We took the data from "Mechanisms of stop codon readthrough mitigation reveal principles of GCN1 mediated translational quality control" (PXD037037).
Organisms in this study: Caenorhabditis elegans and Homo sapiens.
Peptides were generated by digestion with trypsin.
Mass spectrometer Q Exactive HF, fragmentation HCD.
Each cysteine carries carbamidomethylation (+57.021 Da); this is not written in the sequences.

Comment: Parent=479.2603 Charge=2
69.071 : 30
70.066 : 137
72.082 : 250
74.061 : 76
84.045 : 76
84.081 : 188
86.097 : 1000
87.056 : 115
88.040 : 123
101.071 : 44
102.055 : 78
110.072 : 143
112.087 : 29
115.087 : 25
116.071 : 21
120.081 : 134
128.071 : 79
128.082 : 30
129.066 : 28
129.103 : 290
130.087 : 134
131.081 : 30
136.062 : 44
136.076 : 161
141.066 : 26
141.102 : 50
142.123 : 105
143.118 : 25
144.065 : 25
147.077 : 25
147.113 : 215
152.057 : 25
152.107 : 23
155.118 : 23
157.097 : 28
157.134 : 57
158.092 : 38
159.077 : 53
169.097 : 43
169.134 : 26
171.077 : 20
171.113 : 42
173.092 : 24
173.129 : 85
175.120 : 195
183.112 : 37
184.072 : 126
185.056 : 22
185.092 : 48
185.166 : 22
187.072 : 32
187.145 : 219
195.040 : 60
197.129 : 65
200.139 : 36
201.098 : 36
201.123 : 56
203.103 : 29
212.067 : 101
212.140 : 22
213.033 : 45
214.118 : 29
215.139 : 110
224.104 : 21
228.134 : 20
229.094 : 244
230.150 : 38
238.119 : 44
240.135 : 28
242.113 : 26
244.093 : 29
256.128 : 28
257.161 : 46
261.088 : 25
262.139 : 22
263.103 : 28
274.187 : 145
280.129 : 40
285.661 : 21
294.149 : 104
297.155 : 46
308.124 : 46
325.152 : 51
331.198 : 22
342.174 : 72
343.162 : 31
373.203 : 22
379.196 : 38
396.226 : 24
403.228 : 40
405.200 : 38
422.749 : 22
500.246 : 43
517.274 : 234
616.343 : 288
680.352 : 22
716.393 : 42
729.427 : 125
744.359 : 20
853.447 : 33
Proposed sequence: NNLVNEVR (confident, 99%)
Mods: none
Chemical formula: C39H68N14O14
Error: +2.2 ppm
Share of listed intensity explained: 42%
Protein: Ribosome assembly factor mrt4 (CELE_F10E7.5, Q19302)
Organism: Caenorhabditis elegans
Observed mass: 956.506 Da
Order not shown by the fragments: none
Annotated peaks: 175.120 (y1); 274.187 (y2); 403.228 (y3); 517.274 (y4); 616.343 (y5); 729.427 (y6); 229.094 (b2); 342.174 (b3); 158.092 (y1-NH3); 257.161 (y2-NH3); 500.246 (y4-NH3); 212.067 (b2-NH3); 325.152 (b3-NH3); 87.056 (a1); 201.098 (a2); 343.162 (int. VNE); 72.082 (immonium V); 84.045 (immonium E-H2O); 86.097 (immonium L/I); 102.055 (immonium E); 112.087 (immonium R-NH3)